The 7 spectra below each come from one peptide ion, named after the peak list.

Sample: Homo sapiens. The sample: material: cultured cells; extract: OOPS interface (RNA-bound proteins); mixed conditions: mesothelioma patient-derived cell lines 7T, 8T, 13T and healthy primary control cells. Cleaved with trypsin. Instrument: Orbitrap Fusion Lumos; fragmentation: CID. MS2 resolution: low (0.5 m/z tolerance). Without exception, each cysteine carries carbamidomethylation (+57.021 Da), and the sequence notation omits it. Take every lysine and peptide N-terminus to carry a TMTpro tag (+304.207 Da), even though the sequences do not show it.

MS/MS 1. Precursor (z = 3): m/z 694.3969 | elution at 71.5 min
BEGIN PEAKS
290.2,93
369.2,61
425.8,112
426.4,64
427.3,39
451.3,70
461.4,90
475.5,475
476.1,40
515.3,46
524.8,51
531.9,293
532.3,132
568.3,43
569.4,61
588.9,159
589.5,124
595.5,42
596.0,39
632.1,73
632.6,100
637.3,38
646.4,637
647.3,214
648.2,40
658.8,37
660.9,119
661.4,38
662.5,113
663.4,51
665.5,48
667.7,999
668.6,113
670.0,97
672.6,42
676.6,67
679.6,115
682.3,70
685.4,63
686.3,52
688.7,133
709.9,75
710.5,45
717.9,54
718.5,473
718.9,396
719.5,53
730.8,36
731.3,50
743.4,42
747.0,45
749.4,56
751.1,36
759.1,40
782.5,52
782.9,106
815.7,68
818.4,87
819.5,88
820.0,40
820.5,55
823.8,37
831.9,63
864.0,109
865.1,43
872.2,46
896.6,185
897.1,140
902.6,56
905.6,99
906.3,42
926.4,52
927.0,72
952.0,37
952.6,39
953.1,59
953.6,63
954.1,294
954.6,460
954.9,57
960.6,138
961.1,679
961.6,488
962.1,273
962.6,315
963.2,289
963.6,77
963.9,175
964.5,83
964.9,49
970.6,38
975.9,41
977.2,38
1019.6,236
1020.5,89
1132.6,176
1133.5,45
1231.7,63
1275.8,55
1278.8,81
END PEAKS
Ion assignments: 290.2 [y(2)], 589.5 [y(5)], 646.4 [y(6)], 818.4 [y(8)], 905.6 [y(9)], 1019.6 [y(10)], 1132.6 [y(11)], 1231.7 [y(12)], 425.8 [b(2)²⁺], 475.5 [b(3)²⁺], 531.9 [b(4)²⁺], 588.9 [b(5)²⁺], 632.6 [b(6)²⁺], 660.9 [b(7)²⁺], 718.5 [b(8)²⁺], 782.9 [b(10)²⁺], 896.6 [b(12)²⁺], 954.1 [b(13)²⁺], 688.7 [parent-H2O³⁺], 647.3 [y(6) 13C], 1020.5 [y(10) 13C], 1133.5 [y(11) 13C]
Putative peptide: KLVINSGN(deam)GAVEDR - confident
Calculated mass: 2080.1774 Da
Explained intensity: 34%
Source protein: CD44 antigen (CD44, P16070)
Position in protein: 681-694
Species: Homo sapiens
Measured neutral mass: 2080.169 Da

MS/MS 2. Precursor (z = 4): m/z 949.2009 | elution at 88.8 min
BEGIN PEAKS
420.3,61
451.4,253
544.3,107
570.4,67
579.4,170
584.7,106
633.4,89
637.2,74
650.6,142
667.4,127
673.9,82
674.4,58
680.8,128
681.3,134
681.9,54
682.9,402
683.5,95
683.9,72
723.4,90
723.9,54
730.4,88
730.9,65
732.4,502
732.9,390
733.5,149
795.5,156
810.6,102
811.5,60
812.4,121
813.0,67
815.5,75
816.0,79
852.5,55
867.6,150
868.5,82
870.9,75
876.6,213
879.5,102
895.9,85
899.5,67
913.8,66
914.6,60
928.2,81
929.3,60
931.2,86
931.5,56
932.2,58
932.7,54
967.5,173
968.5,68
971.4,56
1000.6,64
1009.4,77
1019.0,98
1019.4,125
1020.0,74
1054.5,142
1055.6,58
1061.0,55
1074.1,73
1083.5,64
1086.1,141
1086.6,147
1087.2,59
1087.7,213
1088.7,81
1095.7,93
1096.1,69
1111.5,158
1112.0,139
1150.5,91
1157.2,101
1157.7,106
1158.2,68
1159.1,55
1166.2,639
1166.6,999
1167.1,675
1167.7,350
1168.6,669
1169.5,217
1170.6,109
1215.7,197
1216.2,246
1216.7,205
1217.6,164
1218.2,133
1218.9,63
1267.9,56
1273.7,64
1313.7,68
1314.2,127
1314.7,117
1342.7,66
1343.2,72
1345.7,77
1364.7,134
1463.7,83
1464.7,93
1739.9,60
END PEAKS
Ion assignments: 451.4 [y(1)], 579.4 [y(2)], 650.6 [y(3)], 810.6 [y(4)], 867.6 [y(5)], 1087.7 [y(7)], 544.3 [y(7)²⁺], 1273.7 [y(8)], 730.4 [y(10)²⁺], 815.5 [y(12)²⁺], 879.5 [y(13)²⁺], 1086.1 [y(17)²⁺], 1166.2 [y(18)²⁺], 1215.7 [y(19)²⁺], 1313.7 [y(21)²⁺], 420.3 [b(1)], 667.4 [b(3)], 795.5 [b(4)], 852.5 [b(5)], 967.5 [b(6)], 1054.5 [b(7)], 1111.5 [b(8)], 1168.6 [b(9)], 1364.7 [b(11)], 682.9 [b(11)²⁺], 1463.7 [b(12)], 732.4 [b(12)²⁺], 1019.0 [b(17)²⁺], 1739.9 [y(13)-H2O], 1157.2 [y(18)-H2O²⁺], 1150.5 [b(9)-H2O], 1074.1 [b(18)-H2O²⁺], 633.4 [y(3)-NH3 or b(10)²⁺], 811.5 [y(4) 13C], 868.5 [y(5) 13C], 968.5 [b(6) 13C], 1055.6 [b(7) 13C], 1088.7 [y(7) 13C], 1169.5 [b(9) 13C]
Putative peptide: DSCQGDSGGPVVCN(deam)GQLQGIVSWGYGCAQK - fairly confident
Calculated mass: 3792.7791 Da
Explained intensity: 45%
Measured neutral mass: 3792.774 Da

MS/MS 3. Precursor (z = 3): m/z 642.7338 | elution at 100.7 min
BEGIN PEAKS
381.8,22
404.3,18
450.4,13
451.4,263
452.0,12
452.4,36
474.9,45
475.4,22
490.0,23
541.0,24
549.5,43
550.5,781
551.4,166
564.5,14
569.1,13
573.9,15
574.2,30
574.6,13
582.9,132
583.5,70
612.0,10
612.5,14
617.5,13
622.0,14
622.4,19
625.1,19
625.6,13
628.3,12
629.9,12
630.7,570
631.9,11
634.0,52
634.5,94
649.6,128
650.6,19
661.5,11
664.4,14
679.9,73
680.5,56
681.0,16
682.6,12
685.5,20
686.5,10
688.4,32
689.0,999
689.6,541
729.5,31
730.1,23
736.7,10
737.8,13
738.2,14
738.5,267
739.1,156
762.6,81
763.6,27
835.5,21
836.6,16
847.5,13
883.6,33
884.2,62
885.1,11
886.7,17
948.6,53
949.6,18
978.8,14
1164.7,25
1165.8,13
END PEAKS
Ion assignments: 451.4 [y(1)], 550.5 [y(2)], 649.6 [y(3)], 762.6 [y(4)], 381.8 [y(4)²⁺], 490.0 [y(6)²⁺], 835.5 [b(5)], 948.6 [b(6)], 474.9 [b(6)²⁺], 1164.7 [b(8)], 582.9 [b(8)²⁺], 738.5 [b(11)²⁺], 630.7 [b(9)-H2O²⁺], 729.5 [b(11)-H2O²⁺], 650.6 [y(3) 13C], 763.6 [y(4) 13C], 949.6 [b(6) 13C], 1165.8 [b(8) 13C]
Putative peptide: VFIGNLN(deam)TLVVK - fairly confident
Calculated mass: 1925.1847 Da
Explained intensity: 46%
Measured neutral mass: 1925.180 Da

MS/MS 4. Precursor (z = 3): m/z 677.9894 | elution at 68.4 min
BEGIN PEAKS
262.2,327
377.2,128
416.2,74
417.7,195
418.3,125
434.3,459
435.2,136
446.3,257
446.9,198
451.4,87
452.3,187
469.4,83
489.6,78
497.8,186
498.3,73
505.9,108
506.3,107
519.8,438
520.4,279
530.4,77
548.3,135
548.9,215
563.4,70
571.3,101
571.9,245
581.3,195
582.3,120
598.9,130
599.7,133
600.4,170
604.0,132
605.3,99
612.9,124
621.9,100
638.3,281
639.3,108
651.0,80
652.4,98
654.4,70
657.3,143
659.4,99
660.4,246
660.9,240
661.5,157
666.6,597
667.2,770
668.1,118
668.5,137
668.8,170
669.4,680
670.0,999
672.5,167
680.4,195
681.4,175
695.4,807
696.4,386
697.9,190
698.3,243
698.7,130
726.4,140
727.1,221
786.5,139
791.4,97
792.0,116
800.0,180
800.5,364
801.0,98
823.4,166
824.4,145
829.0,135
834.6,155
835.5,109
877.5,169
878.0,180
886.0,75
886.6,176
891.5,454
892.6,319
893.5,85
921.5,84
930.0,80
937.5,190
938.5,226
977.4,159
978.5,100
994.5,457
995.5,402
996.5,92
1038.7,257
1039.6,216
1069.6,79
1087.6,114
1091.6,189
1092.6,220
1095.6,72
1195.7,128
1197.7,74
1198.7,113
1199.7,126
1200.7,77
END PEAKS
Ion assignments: 262.2 [y(2)], 377.2 [y(3)], 434.3 [y(4)], 581.3 [y(5)], 638.3 [y(6)], 695.4 [y(7)], 823.4 [y(8)], 937.5 [y(9)], 469.4 [y(9)²⁺], 994.5 [y(10)], 497.8 [y(10)²⁺], 571.3 [y(11)²⁺], 1198.7 [y(12)], 452.3 [b(1)], 680.4 [b(4)], 834.6 [b(6)], 891.5 [b(7)], 1038.7 [b(8)], 519.8 [b(8)²⁺], 1095.6 [b(9)], 605.3 [b(10)²⁺], 669.4 [b(11)²⁺], 697.9 [b(12)²⁺], 726.4 [b(13)²⁺], 800.0 [b(14)²⁺], 886.0 [b(16)²⁺], 416.2 [y(4)-H2O], 563.4 [y(5)-H2O], 652.4 [a(4)], 548.3 [b(3)-H2O or b(9)²⁺], 435.2 [y(4) 13C], 639.3 [y(6) 13C], 696.4 [y(7) 13C], 892.6 [b(7) 13C], 1039.6 [b(8) 13C]
Putative peptide: FGGNPGGFGNQGGFGN(deam)SR - fairly confident
Calculated mass: 2030.9519 Da
Explained intensity: 41%
Source protein: TAR DNA-binding protein 43 (TARDBP, Q13148)
Position in protein: 276-293
Species: Homo sapiens
Measured neutral mass: 2030.946 Da

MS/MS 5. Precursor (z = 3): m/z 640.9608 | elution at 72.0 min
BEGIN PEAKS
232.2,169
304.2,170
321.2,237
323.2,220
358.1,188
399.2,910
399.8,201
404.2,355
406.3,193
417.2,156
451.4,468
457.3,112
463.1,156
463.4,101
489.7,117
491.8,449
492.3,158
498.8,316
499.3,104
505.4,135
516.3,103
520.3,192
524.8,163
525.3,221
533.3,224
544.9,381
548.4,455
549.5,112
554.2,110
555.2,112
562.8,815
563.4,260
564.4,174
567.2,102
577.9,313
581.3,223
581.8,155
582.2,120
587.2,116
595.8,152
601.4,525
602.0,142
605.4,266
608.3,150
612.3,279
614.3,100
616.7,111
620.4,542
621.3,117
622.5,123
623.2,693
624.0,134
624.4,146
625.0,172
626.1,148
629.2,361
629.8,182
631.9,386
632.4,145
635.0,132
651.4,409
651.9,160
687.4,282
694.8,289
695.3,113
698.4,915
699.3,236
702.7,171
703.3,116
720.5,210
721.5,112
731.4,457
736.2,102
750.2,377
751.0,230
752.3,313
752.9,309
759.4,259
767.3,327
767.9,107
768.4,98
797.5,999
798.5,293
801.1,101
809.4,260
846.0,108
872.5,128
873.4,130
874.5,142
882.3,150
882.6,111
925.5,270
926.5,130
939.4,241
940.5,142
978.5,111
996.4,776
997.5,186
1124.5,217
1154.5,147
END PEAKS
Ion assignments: 232.2 [y(2)], 404.2 [y(4)], 533.3 [y(5)], 620.4 [y(6)], 767.3 [y(7)], 939.4 [y(9)], 996.4 [y(10)], 498.8 [y(10)²⁺], 1124.5 [y(11)], 562.8 [y(11)²⁺], 612.3 [y(12)²⁺], 567.2 [b(2)], 698.4 [b(3)], 797.5 [b(4)], 925.5 [b(5)], 520.3 [b(7)²⁺], 1154.5 [b(8)], 577.9 [b(8)²⁺], 651.4 [b(9)²⁺], 694.8 [b(10)²⁺], 759.4 [b(11)²⁺], 516.3 [y(5)-NH3], 621.3 [y(6) 13C], 699.3 [b(3) 13C], 798.5 [b(4) 13C], 926.5 [b(5) 13C], 940.5 [y(9) 13C], 997.5 [y(10) 13C]
Putative peptide: DFMVQGGDFSEGN(deam)GR - fairly confident
Calculated mass: 1919.8644 Da
Explained intensity: 38%
Source protein: Peptidyl-prolyl cis-trans isomerase G (PPIG, Q13427)
Position in protein: 71-85
Species: Homo sapiens
Measured neutral mass: 1919.861 Da

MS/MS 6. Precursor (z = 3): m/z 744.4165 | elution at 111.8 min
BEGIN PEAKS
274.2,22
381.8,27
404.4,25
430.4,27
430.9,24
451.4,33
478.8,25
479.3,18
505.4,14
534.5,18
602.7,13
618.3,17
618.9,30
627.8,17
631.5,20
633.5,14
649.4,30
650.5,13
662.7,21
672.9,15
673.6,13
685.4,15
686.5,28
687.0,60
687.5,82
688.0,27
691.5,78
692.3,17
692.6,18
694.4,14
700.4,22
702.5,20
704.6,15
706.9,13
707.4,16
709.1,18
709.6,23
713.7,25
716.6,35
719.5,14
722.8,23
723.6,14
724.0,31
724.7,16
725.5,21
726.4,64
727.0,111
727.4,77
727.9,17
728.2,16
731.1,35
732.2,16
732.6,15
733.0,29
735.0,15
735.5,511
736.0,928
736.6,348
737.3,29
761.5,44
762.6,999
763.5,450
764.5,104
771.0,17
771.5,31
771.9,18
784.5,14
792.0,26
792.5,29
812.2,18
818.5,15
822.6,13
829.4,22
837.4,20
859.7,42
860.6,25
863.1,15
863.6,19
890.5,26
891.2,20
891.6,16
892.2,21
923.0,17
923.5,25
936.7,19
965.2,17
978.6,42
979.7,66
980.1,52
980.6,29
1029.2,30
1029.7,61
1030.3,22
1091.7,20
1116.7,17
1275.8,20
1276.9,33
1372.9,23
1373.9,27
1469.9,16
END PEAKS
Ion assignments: 274.2 [y(2)], 649.4 [y(5)], 978.6 [y(8)], 1275.8 [y(11)], 1372.9 [y(12)], 687.0 [y(12)²⁺], 735.5 [y(13)²⁺], 404.4 [b(1)], 691.5 [b(3)], 762.6 [b(4)], 859.7 [b(5)], 792.0 [b(12)²⁺], 979.7 [b(15)²⁺], 1029.2 [b(16)²⁺], 631.5 [y(5)-H2O], 650.5 [y(5) 13C], 763.5 [b(4) 13C], 860.6 [b(5) 13C]
Putative peptide: VTWAPPPSIDLTN(deam)FLVR - fairly confident
Calculated mass: 2230.2322 Da
Explained intensity: 43%
Source protein: Fibronectin (FN1, P02751)
Position in protein: 1376-1392
Species: Homo sapiens
Measured neutral mass: 2230.228 Da

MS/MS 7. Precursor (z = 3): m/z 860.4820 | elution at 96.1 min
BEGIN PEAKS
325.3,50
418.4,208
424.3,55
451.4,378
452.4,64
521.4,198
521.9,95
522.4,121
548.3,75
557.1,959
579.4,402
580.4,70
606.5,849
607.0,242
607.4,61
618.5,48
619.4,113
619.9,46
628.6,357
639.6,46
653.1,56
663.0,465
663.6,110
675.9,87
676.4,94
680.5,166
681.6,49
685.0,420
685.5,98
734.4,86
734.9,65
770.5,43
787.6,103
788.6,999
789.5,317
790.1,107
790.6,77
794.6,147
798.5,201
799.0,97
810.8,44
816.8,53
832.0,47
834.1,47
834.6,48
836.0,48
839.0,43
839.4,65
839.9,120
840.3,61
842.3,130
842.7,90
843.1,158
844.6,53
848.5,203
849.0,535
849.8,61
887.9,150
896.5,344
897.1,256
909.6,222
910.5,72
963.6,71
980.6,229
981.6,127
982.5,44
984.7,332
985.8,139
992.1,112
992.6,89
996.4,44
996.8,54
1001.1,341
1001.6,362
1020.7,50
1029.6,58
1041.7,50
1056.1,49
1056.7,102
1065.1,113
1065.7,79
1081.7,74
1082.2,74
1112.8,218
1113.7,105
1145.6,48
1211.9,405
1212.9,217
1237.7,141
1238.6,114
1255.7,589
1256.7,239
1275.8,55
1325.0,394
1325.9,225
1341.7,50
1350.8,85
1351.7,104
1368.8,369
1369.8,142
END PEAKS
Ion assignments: 451.4 [y(1)], 522.4 [y(2)], 579.4 [y(3)], 680.5 [y(4)], 794.6 [y(5)], 909.6 [y(6)], 980.6 [y(7)], 1255.7 [y(9)], 628.6 [y(9)²⁺], 1368.8 [y(10)], 685.0 [y(10)²⁺], 734.4 [y(11)²⁺], 798.5 [y(13)²⁺], 896.5 [y(15)²⁺], 1081.7 [y(19)²⁺], 418.4 [b(1)], 618.5 [b(3)], 788.6 [b(5)], 984.7 [b(7)], 1041.7 [b(8)], 1112.8 [b(9)], 557.1 [b(9)²⁺], 1211.9 [b(10)], 606.5 [b(10)²⁺], 1325.0 [b(11)], 663.0 [b(11)²⁺], 836.0 [b(14)²⁺], 1001.1 [b(17)²⁺], 1065.1 [b(19)²⁺], 963.6 [y(7)-NH3], 1237.7 [y(9)-H2O], 1350.8 [y(10)-H2O], 675.9 [y(10)-H2O²⁺], 992.1 [b(17)-H2O²⁺], 1020.7 [b(18)-H2O²⁺], 452.4 [y(1) 13C], 580.4 [y(3) 13C], 681.6 [y(4) 13C], 789.5 [b(5) 13C], 910.5 [y(6) 13C], 985.8 [b(7) 13C], 1113.7 [b(9) 13C], 1212.9 [b(10) 13C], 1256.7 [y(9) 13C], 1325.9 [b(11) 13C], 1369.8 [y(10) 13C]
Putative peptide: ISLGLPVGAVIN(deam)CADNTGAK - fairly confident
Calculated mass: 2578.4286 Da
Explained intensity: 68%
Source protein: Large ribosomal subunit protein uL14 (RPL23, P62829)
Position in protein: 16-35
Species: Homo sapiens
Measured neutral mass: 2578.424 Da